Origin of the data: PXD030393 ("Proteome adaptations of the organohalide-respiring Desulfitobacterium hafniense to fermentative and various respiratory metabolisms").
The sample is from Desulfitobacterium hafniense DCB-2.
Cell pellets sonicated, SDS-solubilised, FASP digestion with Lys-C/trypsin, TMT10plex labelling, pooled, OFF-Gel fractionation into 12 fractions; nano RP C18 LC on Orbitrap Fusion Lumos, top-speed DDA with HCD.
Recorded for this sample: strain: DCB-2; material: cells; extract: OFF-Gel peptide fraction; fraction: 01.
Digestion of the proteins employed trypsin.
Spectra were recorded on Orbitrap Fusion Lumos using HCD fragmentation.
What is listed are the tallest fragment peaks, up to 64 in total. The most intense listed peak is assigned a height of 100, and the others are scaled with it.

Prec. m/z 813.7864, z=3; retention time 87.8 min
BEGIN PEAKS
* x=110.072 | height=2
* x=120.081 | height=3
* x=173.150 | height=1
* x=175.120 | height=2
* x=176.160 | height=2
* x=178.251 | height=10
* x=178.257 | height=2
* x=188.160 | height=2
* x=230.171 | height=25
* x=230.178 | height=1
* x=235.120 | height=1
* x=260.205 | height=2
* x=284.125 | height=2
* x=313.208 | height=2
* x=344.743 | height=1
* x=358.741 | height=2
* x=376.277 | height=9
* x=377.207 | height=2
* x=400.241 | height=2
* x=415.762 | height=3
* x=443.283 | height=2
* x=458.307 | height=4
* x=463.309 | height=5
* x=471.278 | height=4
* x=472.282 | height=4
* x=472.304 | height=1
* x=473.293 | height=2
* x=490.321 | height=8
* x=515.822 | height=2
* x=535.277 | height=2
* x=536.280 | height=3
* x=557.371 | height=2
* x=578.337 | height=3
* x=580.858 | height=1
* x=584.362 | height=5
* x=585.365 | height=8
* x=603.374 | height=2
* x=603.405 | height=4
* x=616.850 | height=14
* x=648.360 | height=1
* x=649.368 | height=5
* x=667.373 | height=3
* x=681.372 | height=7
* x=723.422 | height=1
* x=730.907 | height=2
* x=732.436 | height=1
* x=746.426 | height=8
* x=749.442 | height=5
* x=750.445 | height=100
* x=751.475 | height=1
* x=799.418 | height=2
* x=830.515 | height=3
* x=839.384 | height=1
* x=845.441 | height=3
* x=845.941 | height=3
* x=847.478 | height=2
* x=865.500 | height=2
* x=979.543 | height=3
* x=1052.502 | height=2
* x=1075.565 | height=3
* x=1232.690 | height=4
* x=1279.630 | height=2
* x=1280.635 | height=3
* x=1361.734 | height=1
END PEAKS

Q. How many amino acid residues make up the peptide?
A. Residue count: 15.

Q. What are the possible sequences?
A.
1) [TMT6plex]-K[TMT6plex]ENLSSDEVNDFLNK[TMT6plex] - 0.99

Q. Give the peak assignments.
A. imm. F 120.08, intact tag 230.17, b2++ 358.74, y1 376.28, b3++ 415.76, b4++ 472.30, y2-NH3 473.29, y2 490.32, b5++ 515.82, y3 603.41, b7++ 616.85, b8++ 681.37, b9++ 730.91, b3 830.52, b11++ 845.44, b11++ iso1 845.94, y5 865.50, y6 979.54, b7 1232.69, b8 1361.73